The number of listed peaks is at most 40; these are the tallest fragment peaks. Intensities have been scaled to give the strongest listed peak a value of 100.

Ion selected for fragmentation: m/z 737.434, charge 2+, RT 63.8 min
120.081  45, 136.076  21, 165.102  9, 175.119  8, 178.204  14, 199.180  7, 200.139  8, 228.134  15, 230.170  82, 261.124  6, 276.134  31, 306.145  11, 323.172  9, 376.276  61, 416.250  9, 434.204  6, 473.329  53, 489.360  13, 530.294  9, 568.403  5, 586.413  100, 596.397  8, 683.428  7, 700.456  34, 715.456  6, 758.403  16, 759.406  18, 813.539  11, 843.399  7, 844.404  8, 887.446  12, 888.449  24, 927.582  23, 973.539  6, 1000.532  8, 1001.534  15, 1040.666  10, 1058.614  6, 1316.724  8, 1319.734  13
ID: SAFQINLNPLK(tmt) - 99%
Modified residues: a TMT 6/10/11-plex tag on K11
Chemical formula: C65[13C]4H113N16[15N]O18
Intensity explained: 61%
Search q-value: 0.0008
Taxon: Mus musculus
Neutral mass: 1472.853 Da
Order not shown by the fragments: S1-F3
Assignments: 376.28 = y1, 489.36 = y2, 586.41 = y3, 700.46 = y4, 813.54 = y5, 927.58 = y6, 1040.67 = y7, 306.15 = b3, 434.20 = b4, 568.40 = y3-H2O, 683.43 = y4-NH3, 200.14 = int. IN-CO, 228.13 = int. IN, 276.13 = int. FQ, 120.08 = imm(F), 230.17 = cleaved tag

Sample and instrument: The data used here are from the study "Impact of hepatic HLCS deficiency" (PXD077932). The sample is from Mus musculus. Recorded for this sample: run type: fraction series; material: liver; genotype: Hlcs floxed; time: 24 h fasted; tmt mix: eGFP-injected control and iCre-injected Hlcs liver knockout; fraction: 8. Digestion protease: trypsin. Instrument: Orbitrap Fusion Lumos; fragmentation: HCD.